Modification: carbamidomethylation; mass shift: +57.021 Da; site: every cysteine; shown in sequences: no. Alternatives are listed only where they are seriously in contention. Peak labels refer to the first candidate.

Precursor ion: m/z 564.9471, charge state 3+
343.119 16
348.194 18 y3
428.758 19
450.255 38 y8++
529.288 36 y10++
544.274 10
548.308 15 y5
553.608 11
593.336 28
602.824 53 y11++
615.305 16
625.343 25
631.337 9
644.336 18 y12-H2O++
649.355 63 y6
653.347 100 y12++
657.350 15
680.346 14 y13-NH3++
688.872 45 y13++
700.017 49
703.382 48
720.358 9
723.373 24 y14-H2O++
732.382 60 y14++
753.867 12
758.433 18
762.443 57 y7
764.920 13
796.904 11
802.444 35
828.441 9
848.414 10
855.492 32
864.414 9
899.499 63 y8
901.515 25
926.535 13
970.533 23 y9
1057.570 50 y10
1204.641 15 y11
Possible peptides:
1) DNSATFSAHLTSLNSK, probability 0.99
Chemical formula: C71H113N21O27
Calculated monoisotopic mass: 1691.8115 Da
Precursor mass error: +4.7 ppm

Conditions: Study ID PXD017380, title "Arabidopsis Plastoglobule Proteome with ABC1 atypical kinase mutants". The sample was sourced from Arabidopsis thaliana. Cleavage enzyme: trypsin. Acquisition instrument: Q Exactive.